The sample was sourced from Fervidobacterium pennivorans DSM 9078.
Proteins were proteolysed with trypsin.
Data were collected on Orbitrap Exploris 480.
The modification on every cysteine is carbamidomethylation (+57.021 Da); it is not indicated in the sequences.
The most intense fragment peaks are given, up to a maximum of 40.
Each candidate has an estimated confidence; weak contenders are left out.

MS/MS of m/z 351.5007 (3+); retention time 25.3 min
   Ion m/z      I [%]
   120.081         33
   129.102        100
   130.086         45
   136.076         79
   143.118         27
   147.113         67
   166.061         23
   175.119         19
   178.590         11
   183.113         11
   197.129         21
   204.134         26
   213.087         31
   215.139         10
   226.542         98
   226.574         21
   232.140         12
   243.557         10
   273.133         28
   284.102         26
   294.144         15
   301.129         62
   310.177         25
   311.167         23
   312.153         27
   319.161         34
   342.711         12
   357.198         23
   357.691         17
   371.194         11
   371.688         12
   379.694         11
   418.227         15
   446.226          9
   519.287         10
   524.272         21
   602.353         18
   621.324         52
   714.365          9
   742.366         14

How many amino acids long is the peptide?
It contains 8 residues.

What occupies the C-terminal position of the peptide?
Lysine (K).

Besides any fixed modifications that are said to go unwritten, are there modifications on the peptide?
No, none to report.

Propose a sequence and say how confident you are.
MYHPDVYK
Estimated confidence: high

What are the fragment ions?
129.10 y1-H2O, 130.09 y1-NH3, 136.08 imm. Y, 147.11 y1, 310.18 y2, 311.17 y5^2, 379.69 y6^2, 524.27 y4, 621.32 y5

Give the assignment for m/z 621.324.
For m/z 621.324, the assignment is y5: the last 5 residues (PDVYK), charge 1+.

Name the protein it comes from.
Glycosyltransferase (Ferpe_1848, H9UEF5), residues 258 to 265.

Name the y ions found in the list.
y1, y2, y4, y5 and y6.

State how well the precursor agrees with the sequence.
Since the calculated m/z is 351.5005, the error works out to +0.5 ppm.